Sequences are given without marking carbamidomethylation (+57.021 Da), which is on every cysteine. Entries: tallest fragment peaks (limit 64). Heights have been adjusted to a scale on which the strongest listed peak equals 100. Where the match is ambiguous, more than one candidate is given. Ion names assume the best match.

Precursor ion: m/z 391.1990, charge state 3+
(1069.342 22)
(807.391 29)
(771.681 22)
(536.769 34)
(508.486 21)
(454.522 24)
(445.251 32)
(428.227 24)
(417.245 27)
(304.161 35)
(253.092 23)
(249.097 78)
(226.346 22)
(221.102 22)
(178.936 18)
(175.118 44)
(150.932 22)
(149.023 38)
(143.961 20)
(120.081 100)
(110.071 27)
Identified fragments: y1 +R 175.118 | y2 +E 304.161 | y3 +I 417.245 | y6 +DQF 807.391 | internal HD 253.092 | Imm-H 110.071 | Imm-F 120.081
Peptide call: VQHDQFIER
Confidence: 99%
Monoisotopic mass: 1170.5782 Da | Precursor error: -2.6 ppm | Explained intensity: 42% | Bonds covered: 4 of 8 | Protein's organism: Bacillus amyloliquefaciens | Measured neutral mass: 1170.575 Da | Order not fixed by the main ion series: V1-H3, D4-F6

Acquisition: This sample is of Bacillus amyloliquefaciens origin. Sample conditions: strain: Ba168 (CGMCC 6462); material: culture supernatant proteins; medium: inorganic nitrogen medium (glucose, ammonium sulfate); time: 72 h; extract: ammonium sulfate precipitate, tryptic digest. For digestion, trypsin was used. MS/MS acquired on Q Exactive.